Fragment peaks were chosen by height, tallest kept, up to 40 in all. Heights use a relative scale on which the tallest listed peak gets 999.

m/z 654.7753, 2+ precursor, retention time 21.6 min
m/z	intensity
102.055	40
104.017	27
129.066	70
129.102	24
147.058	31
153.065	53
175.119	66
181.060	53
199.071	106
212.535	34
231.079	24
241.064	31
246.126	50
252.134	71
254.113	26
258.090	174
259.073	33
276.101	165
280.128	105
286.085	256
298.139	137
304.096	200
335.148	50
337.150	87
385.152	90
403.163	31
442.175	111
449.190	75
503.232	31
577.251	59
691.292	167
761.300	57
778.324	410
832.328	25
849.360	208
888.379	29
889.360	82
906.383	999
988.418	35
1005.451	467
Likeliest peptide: E[Methyl]C[Carbamidomethyl]VGASNQNC[Carbamidomethyl]R
Est. probability: 90%
Could also be: none in contention
Elemental formula: C48H81N19O20S2
Calculated mass: 1307.5347 Da
Precursor mass error: +1.1 ppm
Bonds covered: 9 of 10
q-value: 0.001
Neutral mass: 1307.536 Da
Fragment assignments: internal-GA 129.066, y1 175.119, a2 276.101, b2-H2O 286.085, b2 304.096, y2 335.148, b3-H2O 385.152, b3 403.163, b4-H2O 442.175, y3 449.190, y9²⁺ 503.232, y4 577.251, y5 691.292, y6-NH3 761.300, y6 778.324, y7-NH3 832.328, y7 849.360, y8-H2O 888.379, y8-NH3 889.360, y8 906.383, y9-NH3 988.418, y9 1005.451

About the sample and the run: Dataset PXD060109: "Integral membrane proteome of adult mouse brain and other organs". Biological source: Mus musculus. Enzymatic digestion was performed using trypsin.